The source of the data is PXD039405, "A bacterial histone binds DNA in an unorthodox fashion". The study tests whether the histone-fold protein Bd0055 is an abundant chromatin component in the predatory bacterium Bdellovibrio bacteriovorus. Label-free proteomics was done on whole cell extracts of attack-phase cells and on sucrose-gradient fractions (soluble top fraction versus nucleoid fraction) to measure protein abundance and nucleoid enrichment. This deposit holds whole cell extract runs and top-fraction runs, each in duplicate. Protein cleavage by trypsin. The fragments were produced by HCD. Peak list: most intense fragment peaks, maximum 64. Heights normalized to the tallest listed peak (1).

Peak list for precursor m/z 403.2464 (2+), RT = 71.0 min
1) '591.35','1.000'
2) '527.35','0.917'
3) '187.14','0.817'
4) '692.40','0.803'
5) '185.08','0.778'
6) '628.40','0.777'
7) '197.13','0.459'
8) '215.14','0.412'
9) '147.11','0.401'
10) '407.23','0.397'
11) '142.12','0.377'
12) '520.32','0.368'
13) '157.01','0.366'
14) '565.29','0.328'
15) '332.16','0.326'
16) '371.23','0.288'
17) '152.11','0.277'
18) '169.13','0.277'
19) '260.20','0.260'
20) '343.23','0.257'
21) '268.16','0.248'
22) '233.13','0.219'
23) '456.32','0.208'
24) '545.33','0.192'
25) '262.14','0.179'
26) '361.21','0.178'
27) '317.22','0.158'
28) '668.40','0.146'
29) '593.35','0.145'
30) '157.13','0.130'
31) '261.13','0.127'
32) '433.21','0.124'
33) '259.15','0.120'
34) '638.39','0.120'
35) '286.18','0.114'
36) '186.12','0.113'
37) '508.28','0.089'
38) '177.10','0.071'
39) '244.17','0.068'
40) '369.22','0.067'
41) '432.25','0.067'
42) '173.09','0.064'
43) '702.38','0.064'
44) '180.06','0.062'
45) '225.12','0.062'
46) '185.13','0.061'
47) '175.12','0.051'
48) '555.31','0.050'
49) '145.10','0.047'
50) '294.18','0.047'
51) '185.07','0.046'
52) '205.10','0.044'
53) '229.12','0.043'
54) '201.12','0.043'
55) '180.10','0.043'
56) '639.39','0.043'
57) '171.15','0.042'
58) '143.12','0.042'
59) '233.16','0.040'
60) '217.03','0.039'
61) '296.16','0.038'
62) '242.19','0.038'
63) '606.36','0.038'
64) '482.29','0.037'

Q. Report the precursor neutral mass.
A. It is 804.478 Da, since (m/z − 1.00728) × 2 gives that value.

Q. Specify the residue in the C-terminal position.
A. Lysine, i.e. K.

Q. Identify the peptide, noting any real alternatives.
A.
* LTALM(ox)LK, probability 99%

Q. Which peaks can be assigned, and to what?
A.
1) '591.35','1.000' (y5)
2) '527.35','0.917' (y5-CH4SO)
3) '187.14','0.817' (a2)
4) '692.40','0.803' (y6)
5) '185.08','0.778' (unknown)
6) '628.40','0.777' (y6-CH4SO)
7) '197.13','0.459' (b2-H2O)
8) '215.14','0.412' (b2)
9) '147.11','0.401' (y1)
10) '407.23','0.397' (y3)
11) '142.12','0.377' (unknown)
12) '520.32','0.368' (y4)
13) '157.01','0.366' (unknown)
14) '565.29','0.328' (unknown)
15) '332.16','0.326' (int(ALM(ox)))
16) '371.23','0.288' (unknown)
17) '152.11','0.277' (unknown)
18) '169.13','0.277' (unknown)
19) '260.20','0.260' (y2)
20) '343.23','0.257' (y3-CH4SO)
21) '268.16','0.248' (b3-H2O)
22) '233.13','0.219' (unknown)
23) '456.32','0.208' (y4-CH4SO)
24) '545.33','0.192' (unknown)
25) '262.14','0.179' (unknown)
26) '361.21','0.178' (unknown)
27) '317.22','0.158' (unknown)
28) '668.40','0.146' (unknown)
29) '593.35','0.145' (unknown)
30) '157.13','0.130' (unknown)
31) '261.13','0.127' (unknown)
32) '433.21','0.124' (int(TALM(ox)))
33) '259.15','0.120' (unknown)
34) '638.39','0.120' (unknown)
35) '286.18','0.114' (b3)
36) '186.12','0.113' (unknown)
37) '508.28','0.089' (unknown)
38) '177.10','0.071' (unknown)
39) '244.17','0.068' (unknown)
40) '369.22','0.067' (unknown)
41) '432.25','0.067' (unknown)
42) '173.09','0.064' (unknown)
43) '702.38','0.064' (unknown)
44) '180.06','0.062' (unknown)
45) '225.12','0.062' (unknown)
46) '185.13','0.061' (unknown)
47) '175.12','0.051' (unknown)
48) '555.31','0.050' (unknown)
49) '145.10','0.047' (unknown)
50) '294.18','0.047' (unknown)
51) '185.07','0.046' (unknown)
52) '205.10','0.044' (unknown)
53) '229.12','0.043' (unknown)
54) '201.12','0.043' (unknown)
55) '180.10','0.043' (unknown)
56) '639.39','0.043' (unknown)
57) '171.15','0.042' (unknown)
58) '143.12','0.042' (unknown)
59) '233.16','0.040' (unknown)
60) '217.03','0.039' (unknown)
61) '296.16','0.038' (unknown)
62) '242.19','0.038' (y2-H2O)
63) '606.36','0.038' (unknown)
64) '482.29','0.037' (b5-CH4SO)